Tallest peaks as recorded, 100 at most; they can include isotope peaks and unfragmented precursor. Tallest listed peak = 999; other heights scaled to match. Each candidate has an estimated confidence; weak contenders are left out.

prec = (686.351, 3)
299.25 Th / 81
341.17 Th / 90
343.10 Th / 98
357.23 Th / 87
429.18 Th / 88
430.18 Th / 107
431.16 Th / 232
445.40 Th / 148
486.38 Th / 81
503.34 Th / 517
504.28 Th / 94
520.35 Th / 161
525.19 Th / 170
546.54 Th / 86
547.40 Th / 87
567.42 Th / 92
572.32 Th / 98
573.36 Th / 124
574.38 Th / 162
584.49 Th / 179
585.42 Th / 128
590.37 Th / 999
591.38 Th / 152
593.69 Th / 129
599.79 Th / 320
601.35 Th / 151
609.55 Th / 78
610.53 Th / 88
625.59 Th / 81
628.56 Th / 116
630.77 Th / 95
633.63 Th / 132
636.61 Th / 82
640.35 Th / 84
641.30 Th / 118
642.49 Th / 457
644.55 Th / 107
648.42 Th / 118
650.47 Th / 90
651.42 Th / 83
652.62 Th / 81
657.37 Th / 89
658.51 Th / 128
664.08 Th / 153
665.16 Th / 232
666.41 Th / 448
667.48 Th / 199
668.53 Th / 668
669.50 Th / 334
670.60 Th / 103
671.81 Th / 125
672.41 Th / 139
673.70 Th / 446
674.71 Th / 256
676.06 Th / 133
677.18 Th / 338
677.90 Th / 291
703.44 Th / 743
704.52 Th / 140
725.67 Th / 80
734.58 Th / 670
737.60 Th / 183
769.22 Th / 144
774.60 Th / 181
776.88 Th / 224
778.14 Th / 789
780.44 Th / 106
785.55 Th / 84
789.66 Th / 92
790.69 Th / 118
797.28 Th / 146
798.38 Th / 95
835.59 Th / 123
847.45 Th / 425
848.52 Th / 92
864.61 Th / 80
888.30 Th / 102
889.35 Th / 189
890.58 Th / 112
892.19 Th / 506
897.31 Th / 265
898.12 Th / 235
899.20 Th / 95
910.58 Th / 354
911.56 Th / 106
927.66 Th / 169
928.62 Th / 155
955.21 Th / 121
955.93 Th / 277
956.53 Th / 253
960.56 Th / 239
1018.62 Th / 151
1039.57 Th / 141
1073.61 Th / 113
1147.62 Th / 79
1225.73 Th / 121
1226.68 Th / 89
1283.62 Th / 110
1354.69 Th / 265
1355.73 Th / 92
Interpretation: IADGNLVNIEEDALSDIQK (confident)
Modified residues: none
Chemical formula: C87H145N23O34
Matched intensity: 47%
Bond coverage: 13 of 18
What each peak is: 503.34 y4, 590.37 y5, 703.44 y6, 774.60 y7, 445.40 y8²⁺, 1018.62 y9, 1147.62 y10, 574.38 y10²⁺, 630.77 y11²⁺, 737.60 y13²⁺, 357.23 b4, 910.58 b9, 1039.57 b10, 520.35 b10²⁺, 1283.62 b12, 642.49 b12²⁺, 1354.69 b13, 677.90 b13²⁺, 734.58 b14²⁺, 778.14 b15²⁺, 835.59 b16²⁺, 892.19 b17²⁺, 955.93 b18²⁺, 572.32 y5-H2O, 573.36 y5-NH3, 666.41 b7-NH3, 780.44 b8-NH3, 725.67 b14-H2O²⁺, 504.28 y4 M+1, 591.38 y5 M+1, 667.48 b7-NH3 M+1, 704.52 y6 M+1, 911.56 b9 M+1, 1355.73 b13 M+1

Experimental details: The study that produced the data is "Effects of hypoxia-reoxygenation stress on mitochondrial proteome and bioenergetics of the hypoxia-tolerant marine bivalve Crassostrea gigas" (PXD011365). The sample was prepared from Magallana gigas. Sample conditions: material: gill mitochondria; extract: phosphoprotein-enriched mitochondrial proteins. The protease here was trypsin. Fragment masses are of low resolution, good to about 0.5 m/z.